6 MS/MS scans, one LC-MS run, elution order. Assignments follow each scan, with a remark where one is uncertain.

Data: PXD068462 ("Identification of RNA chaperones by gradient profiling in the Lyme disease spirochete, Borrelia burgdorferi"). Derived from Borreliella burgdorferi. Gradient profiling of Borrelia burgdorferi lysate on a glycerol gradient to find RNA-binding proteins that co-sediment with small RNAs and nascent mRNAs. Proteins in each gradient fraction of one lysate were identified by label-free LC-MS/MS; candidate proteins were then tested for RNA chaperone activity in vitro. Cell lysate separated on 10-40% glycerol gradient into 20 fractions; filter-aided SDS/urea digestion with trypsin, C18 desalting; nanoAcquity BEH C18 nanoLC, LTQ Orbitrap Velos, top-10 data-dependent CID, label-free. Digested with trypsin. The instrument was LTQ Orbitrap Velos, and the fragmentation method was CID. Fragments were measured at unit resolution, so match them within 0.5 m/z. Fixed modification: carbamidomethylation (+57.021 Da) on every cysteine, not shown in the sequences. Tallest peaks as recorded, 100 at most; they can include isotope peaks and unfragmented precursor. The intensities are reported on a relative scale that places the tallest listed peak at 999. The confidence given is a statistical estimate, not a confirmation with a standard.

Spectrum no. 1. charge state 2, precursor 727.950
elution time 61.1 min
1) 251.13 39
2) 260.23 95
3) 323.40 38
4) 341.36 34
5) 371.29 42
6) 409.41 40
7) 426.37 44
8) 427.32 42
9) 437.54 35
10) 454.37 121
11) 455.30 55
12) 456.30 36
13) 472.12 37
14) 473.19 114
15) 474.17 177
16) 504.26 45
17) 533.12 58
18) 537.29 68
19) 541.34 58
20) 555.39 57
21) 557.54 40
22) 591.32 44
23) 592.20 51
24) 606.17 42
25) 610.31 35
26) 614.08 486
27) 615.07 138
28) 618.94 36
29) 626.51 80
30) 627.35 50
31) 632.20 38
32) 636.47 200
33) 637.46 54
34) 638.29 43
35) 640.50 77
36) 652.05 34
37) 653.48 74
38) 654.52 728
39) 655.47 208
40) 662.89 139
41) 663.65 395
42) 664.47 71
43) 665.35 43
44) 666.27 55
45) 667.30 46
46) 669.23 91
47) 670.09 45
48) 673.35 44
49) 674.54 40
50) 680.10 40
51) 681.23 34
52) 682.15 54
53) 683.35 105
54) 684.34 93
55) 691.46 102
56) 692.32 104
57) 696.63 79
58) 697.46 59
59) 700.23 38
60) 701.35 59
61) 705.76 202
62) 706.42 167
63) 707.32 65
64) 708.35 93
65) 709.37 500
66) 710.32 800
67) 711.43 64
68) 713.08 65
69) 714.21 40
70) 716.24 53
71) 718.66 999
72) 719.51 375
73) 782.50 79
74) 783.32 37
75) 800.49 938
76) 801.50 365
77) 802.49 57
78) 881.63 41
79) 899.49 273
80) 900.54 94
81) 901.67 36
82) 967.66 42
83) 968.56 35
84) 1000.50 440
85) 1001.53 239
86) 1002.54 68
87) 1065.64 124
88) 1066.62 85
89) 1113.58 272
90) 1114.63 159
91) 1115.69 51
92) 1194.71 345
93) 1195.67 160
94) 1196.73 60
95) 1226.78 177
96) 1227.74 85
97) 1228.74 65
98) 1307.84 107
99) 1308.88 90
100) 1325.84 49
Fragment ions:
y2	260.23
b3	341.36
y3-H2O	371.29
a4	426.37
b4	454.37
y4	504.26
b5-H2O	537.29
b5	555.39
y11(2+)	614.08
b6-H2O	636.47
b6 or b12(2+)	654.52
y12(2+)	663.65
prec-H2O(2+)	718.66
y7-H2O	782.50
y7	800.49
y7 M+1	801.50
y8	899.49
y8 M+1	900.54
y9	1000.50
y9 M+1	1001.53
b10	1065.64
b10 M+1	1066.62
y10	1113.58
y10 M+1	1114.63
b11	1194.71
b11 M+1	1195.67
y11	1226.78
y11 M+1	1227.74
b12	1307.84
b12 M+1	1308.88
y12	1325.84
What it could be: {"KVILTVPAKDEIK at M+1": 0.99}
Explained intensity: 55% | Taxon: Borreliella burgdorferi

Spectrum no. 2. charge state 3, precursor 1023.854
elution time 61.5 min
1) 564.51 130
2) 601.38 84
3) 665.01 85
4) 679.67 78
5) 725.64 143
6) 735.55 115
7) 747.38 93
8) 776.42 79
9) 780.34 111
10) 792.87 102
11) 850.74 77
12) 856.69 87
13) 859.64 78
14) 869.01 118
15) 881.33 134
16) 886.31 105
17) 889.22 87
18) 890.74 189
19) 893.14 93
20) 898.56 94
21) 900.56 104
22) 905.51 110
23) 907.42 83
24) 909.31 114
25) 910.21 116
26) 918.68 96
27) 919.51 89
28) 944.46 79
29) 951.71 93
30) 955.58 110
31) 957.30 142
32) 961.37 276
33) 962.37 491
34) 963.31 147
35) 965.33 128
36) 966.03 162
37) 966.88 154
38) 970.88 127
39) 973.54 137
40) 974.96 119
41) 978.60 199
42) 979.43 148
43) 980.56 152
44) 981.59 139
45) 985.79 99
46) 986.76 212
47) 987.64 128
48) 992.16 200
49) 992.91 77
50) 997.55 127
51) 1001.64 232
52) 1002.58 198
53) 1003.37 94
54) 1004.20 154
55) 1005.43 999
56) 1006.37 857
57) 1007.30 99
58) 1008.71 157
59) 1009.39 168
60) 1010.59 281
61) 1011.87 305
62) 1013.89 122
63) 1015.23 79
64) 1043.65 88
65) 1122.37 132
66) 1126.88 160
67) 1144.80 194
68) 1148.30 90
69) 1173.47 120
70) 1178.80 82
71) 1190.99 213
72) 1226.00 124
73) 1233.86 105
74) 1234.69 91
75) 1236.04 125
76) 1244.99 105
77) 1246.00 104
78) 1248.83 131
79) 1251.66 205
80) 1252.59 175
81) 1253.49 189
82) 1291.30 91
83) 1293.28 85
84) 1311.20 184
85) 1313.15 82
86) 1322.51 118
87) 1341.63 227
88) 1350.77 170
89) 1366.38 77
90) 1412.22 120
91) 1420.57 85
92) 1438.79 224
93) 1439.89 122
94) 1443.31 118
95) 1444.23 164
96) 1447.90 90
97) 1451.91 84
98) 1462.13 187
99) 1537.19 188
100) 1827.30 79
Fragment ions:
y6	564.51
b6	601.38
y7	679.67
y8	780.34
b17-H2O(2+)	850.74
b17(2+)	859.64
y18(2+)	905.51
b18(2+)	909.31
b19(2+)	973.54
y10	1009.39
b10	1043.65
y22(2+)	1126.88
b22(2+)	1144.80
y23(2+)	1190.99
y12	1251.66
y12 M+1	1252.59
y26(2+)	1341.63
y13	1350.77
b27-H2O(2+)	1366.38
What it could be: {"EGTVTLSKNISKSGEVSVELNDTDSSAATK at M+2": 0.80, "EGTVTLSKNISKSGEVSVELN[Deamidated]DTDSSAATK at M+1": 0.05}
Taxon: Borreliella burgdorferi

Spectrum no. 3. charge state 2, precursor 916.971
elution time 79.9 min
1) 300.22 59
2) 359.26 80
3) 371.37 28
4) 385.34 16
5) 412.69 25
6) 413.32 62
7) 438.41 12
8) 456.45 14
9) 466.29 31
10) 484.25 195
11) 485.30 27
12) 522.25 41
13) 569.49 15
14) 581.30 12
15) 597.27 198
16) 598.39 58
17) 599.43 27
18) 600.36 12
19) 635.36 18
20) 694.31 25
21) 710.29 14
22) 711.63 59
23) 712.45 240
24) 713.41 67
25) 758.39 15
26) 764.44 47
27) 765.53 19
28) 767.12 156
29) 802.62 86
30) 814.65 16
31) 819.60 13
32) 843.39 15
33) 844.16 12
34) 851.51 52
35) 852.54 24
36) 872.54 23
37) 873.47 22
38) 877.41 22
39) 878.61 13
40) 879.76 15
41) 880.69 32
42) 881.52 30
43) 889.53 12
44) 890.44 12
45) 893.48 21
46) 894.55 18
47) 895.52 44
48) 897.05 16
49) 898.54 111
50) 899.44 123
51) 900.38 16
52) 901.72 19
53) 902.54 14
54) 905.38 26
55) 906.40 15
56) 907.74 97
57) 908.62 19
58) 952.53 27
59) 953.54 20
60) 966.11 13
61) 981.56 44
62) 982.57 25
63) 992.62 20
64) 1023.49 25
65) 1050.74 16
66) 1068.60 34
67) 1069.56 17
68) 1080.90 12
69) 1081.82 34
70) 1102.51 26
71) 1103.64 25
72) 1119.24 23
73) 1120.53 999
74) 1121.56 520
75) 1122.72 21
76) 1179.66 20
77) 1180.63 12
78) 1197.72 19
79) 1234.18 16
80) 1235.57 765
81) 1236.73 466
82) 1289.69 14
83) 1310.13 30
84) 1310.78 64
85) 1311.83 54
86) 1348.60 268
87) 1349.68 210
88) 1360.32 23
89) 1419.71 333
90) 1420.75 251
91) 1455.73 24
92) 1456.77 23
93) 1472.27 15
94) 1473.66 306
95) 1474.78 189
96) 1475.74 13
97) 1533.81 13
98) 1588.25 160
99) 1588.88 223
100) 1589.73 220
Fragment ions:
b3	300.22
y3	359.26
b4	413.32
b5-H2O	466.29
b5	484.25
b5 M+1	485.30
y4	522.25
b6	597.27
b6 M+1	598.39
b7-H2O	694.31
b7	712.45
b7 M+1	713.41
y6	764.44
y6 M+1	765.53
y14(2+)	767.12
y15(2+)	802.62
y7	851.51
prec-H2O(2+)	907.74
y8	952.53
y8 M+1	953.54
b10	981.56
b10 M+1	982.57
y9	1023.49
b11	1068.60
b11 M+1	1069.56
y10-H2O	1102.51
y10	1120.53
y10 M+1	1121.56
y11	1235.57
y11 M+1	1236.73
b13	1310.78
b13 M+1	1311.83
y12	1348.60
y12 M+1	1349.68
y13	1419.71
y13 M+1	1420.75
b14-H2O	1455.73
b14-H2O M+1	1456.77
b14	1473.66
b14 M+1	1474.78
b15	1588.88
b15 M+1	1589.73
What it could be: {"DIAIALDPATSELYDPK at M+1": 0.99}
Explained intensity: 82% | Taxon: Borreliella burgdorferi

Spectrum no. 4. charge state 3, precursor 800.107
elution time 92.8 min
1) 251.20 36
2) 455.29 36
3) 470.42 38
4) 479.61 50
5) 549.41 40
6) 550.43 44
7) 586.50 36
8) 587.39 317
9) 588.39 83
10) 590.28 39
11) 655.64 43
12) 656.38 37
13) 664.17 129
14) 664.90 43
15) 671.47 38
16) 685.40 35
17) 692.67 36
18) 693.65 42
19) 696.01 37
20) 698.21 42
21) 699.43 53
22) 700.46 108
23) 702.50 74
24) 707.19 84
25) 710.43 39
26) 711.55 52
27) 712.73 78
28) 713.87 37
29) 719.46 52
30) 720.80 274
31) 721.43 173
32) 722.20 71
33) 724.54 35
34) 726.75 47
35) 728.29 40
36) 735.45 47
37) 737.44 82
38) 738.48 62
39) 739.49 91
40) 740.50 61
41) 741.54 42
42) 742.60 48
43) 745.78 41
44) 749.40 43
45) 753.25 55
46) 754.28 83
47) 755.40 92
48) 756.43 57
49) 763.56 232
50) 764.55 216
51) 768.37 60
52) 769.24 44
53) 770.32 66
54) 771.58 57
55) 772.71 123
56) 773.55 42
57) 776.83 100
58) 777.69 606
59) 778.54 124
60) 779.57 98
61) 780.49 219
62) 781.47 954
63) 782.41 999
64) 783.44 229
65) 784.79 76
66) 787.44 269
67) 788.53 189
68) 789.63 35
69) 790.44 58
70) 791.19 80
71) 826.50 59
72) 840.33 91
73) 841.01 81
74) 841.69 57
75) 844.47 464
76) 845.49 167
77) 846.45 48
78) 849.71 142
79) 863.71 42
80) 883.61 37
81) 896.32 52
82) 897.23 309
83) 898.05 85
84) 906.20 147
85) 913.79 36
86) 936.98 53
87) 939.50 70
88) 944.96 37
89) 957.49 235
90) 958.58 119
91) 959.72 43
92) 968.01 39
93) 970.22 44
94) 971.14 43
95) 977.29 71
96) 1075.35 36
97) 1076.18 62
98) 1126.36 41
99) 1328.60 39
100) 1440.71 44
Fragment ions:
y5	587.39
y5 M+1	588.39
b12(2+)	664.17
y6	700.46
b13(2+)	720.80
b14(2+)	777.69
y7	787.44
y8-H2O	826.50
y8	844.47
y8 M+1	845.49
b16(2+)	849.71
b17-H2O(2+)	897.23
b17(2+)	906.20
y9-H2O	939.50
y9	957.49
y9 M+1	958.58
b13	1440.71
What it could be: {"SDEIVEGENLKILIGSLPIETK at M+1": 0.60, "SDEIVEGEN[Deamidated]LKILIGSLPIETK": 0.40}
Taxon: Borreliella burgdorferi

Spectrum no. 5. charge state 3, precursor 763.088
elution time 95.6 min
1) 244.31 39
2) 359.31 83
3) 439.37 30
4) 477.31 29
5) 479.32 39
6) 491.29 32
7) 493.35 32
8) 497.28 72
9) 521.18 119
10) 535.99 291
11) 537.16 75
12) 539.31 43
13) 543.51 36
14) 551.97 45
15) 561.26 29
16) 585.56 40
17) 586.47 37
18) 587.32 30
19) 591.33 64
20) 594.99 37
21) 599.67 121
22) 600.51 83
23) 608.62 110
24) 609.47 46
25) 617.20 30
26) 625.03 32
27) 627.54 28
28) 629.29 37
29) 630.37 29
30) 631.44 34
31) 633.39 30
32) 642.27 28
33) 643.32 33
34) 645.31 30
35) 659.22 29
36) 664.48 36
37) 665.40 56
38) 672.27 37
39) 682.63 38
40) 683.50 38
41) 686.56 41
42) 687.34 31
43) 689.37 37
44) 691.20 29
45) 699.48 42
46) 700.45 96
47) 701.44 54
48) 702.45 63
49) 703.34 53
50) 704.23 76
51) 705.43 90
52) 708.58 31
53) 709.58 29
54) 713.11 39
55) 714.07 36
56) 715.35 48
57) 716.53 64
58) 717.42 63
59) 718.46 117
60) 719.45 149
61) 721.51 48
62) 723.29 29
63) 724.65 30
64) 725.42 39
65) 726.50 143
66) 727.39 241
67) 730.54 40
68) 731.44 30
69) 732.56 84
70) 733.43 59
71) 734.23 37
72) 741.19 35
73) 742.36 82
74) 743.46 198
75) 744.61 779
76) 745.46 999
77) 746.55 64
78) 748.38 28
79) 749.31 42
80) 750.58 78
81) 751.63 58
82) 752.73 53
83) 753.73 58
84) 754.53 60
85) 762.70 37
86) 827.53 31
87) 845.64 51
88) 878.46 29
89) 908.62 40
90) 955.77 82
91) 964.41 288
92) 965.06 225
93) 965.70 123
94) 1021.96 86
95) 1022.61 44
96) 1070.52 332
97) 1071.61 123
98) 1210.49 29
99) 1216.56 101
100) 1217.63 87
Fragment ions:
y3	359.31
y10(2+)	535.99
b11(2+)	608.62
y6	732.56
b7	742.36
b18-H2O(2+)	955.77
b18(2+)	964.41
b19(2+)	1021.96
y10 or b20(2+)	1070.52
b11	1216.56
b11 M+1	1217.63
What it could be: {"NLTGIKDMETLPGAIFIIDPK at M+1": 0.95}
Explained intensity: 20% | Taxon: Borreliella burgdorferi

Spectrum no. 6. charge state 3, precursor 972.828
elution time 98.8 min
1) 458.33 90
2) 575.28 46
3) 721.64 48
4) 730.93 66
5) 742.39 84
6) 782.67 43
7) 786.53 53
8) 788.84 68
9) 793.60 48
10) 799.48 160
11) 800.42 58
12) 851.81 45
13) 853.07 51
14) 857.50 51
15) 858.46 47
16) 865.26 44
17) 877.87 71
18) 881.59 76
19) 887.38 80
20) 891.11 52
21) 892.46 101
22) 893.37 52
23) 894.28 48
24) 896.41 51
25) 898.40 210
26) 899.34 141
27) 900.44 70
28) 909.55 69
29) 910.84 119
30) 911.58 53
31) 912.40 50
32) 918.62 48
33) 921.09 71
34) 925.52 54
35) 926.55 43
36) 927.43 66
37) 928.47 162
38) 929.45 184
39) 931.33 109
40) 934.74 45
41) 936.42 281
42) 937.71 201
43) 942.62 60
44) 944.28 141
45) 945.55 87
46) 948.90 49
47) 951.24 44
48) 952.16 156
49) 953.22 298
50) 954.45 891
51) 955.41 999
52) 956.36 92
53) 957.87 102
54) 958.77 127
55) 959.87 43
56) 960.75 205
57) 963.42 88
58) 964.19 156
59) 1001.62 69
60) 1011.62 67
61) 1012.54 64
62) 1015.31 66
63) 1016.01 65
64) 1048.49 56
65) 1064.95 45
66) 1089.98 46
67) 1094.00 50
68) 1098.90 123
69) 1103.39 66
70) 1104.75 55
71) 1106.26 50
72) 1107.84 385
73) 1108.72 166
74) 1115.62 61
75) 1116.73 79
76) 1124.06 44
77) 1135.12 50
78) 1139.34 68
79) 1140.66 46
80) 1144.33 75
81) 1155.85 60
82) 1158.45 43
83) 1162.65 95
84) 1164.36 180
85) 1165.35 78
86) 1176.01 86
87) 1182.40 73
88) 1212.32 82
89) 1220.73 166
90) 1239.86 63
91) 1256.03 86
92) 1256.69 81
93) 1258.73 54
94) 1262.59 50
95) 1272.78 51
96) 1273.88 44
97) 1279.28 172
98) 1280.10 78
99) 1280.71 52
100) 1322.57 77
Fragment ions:
b5-H2O	458.33
y5	575.28
y7	799.48
y7 M+1	800.42
y8	898.40
y8 M+1	899.34
y25(3+)	910.84
b18-H2O(2+)	944.28
b18(2+)	953.22
y17(2+)	957.87
b10	1001.62
y9	1011.62
b11 or y20-H2O(2+)	1098.90
y20(2+)	1107.84
y21(2+)	1164.36
y22(2+)	1220.73
y11	1272.78
y11 M+1	1273.88
b24(2+)	1279.28
What it could be: {"SVAFAIIGKNPIEDGMNFIVSHTDSPR at M+1": 0.98}
Explained intensity: 25% | Taxon: Borreliella burgdorferi